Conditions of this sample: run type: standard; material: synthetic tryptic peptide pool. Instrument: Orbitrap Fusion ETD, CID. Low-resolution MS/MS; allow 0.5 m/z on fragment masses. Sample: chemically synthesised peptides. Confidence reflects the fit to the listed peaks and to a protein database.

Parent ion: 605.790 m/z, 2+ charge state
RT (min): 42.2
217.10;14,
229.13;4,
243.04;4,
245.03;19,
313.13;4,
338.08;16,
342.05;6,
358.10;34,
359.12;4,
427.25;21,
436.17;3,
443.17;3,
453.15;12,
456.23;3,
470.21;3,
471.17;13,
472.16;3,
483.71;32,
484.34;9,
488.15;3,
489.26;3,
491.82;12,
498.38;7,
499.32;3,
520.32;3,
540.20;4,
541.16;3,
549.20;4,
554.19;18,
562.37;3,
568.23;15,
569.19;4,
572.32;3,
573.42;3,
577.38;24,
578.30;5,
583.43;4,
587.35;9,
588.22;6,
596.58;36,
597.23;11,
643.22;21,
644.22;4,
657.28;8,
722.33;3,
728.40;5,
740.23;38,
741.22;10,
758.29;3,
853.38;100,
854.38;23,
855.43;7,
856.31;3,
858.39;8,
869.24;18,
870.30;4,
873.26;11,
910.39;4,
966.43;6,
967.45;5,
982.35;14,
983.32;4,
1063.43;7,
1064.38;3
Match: LDLEWTDYR
Confidence: 99%
Molecular formula: C55H79N13O18 | Neutral mass: 1209.565 Da | Peptide ends: one end was not made by the enzyme | Order not fixed by the main ion series: Y8-R9
Peak assignments: [(229.13, "b2"), (338.08, "y2"), (342.05, "b3"), (436.17, "y3-NH3"), (443.17, "a4"), (453.15, "y3"), (471.17, "b4"), (472.16, "b4 13C"), (491.82, "y7++"), (549.20, "y8++"), (554.19, "y4"), (596.58, "parent-H2O++"), (657.28, "b5"), (722.33, "y5-H2O"), (740.23, "y5"), (741.22, "y5 13C"), (758.29, "b6"), (869.24, "y6"), (870.30, "y6 13C"), (873.26, "b7"), (982.35, "y7"), (983.32, "y7 13C")]